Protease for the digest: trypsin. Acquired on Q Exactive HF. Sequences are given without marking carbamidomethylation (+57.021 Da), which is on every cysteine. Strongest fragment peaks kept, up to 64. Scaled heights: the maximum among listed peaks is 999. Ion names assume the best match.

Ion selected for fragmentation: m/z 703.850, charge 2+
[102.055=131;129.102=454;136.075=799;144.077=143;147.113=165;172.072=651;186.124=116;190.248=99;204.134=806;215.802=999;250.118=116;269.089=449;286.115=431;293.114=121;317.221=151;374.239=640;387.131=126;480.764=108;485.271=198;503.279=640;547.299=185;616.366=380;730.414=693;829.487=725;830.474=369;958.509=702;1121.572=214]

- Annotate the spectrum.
  102.055 is Imm-E, 129.102 is y1-H2O, 136.075 is Imm-Y, 144.077 is a2, 147.113 is y1, 172.072 is b2, 186.124 is y2-H2O, 204.134 is y2, 269.089 is b3-NH3, 286.115 is b3, 293.114 is int YE, 317.221 is y3, 374.239 is y4, 485.271 is y5-H2O, 503.279 is y5, 616.366 is y6, 730.414 is y7, 829.487 is y8, 958.509 is y9, 1121.572 is y10

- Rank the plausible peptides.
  {"NGNYEVNIEGLGK": "99%"}

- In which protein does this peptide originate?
  SMU.243 protein (SMU.243, A0A8F5LSD7), residues 193 to 205; number of other genes with the same peptide: 1.

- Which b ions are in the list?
  b2 and b3.

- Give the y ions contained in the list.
  y1, y2, y3, y4, y5, y6, y7, y8, y9 and y10.